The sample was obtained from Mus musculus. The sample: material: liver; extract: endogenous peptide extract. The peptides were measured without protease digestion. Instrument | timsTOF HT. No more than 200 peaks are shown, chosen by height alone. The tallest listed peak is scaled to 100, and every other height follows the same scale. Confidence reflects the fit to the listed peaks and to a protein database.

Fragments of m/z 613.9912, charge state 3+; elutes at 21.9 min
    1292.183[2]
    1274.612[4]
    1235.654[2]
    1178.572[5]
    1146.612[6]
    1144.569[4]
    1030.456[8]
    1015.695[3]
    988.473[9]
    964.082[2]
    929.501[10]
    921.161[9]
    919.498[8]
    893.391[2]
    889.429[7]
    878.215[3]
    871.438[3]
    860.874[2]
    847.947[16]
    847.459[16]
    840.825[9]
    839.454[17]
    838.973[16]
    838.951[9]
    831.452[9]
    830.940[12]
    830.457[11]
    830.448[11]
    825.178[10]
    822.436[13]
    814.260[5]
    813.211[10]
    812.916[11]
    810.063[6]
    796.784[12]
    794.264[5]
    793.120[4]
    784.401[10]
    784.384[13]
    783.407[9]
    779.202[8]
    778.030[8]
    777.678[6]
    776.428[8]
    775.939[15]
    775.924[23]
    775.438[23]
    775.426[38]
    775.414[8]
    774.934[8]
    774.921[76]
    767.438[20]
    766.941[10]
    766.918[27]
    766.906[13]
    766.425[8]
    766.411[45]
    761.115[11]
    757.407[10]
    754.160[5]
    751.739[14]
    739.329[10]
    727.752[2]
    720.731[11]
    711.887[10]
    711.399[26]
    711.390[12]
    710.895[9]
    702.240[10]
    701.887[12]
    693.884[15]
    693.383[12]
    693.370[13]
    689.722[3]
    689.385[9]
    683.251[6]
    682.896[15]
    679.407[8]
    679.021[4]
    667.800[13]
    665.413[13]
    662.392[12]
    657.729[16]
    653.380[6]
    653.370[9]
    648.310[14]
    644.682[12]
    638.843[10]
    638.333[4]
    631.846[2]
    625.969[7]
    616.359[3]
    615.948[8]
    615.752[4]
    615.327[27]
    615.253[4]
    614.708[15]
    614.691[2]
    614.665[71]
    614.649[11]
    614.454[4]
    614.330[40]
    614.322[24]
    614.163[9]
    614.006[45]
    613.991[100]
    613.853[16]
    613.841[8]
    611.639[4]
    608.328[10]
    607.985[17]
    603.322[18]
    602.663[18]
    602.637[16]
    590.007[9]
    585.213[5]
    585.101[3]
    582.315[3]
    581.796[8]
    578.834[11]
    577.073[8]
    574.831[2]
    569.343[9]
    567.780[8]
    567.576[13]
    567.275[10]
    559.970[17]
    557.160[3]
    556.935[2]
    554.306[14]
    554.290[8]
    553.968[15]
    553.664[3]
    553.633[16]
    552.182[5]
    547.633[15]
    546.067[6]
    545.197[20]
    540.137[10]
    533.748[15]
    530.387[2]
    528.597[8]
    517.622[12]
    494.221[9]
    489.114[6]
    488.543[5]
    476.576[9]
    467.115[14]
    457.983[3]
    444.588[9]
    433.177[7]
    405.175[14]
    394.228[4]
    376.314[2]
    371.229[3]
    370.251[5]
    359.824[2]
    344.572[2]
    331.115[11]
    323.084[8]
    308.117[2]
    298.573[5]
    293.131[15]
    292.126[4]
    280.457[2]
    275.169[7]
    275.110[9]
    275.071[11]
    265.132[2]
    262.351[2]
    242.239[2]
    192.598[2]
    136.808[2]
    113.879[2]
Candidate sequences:
- YQQDLDRELYKLKQ, 99%
Modifications: none
Monoisotopic mass: 1838.9527 Da
Error: -0.5 ppm
Backbone bonds with an ion: 8 of 13
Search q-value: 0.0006
Protein: ATP synthase peripheral stalk subunit F6, mitochondrial (Atp5pf, P97450)
Protein positions: 67-80
Taxon: Mus musculus
Observed mass: 1838.952 Da
Stretches of unproven order: D6-L9, Y10-L12
Assignments: 275.169 (y(2)), 679.407 (y(5)), 653.380 (y(10)++), 710.895 (y(11)++), 774.921 (y(12)++), 838.951 (y(13)++), 292.126 (b(2)), 648.310 (b(5)), 783.407 (b(12)++), 847.459 (b(13)++), 371.229 (y(3)-NH3), 662.392 (y(5)-NH3), 701.887 (y(11)-H2O++), 766.411 (y(12)-NH3++), 830.448 (y(13)-NH3++), 1030.456 (b(8)-H2O), 607.985 (precursor-H2O+++), 608.328 (precursor-NH3+++), 613.991 (precursor+++), 614.322 (precursor+++ 13C), 766.906 (y(12)-NH3++ 13C), 766.918 (y(12)-NH3++ 13C), 775.426 (y(12)++ 13C), 775.924 (y(12)++ 13C2), 776.428 (y(12)++ 13C3), 839.454 (y(13)++ 13C)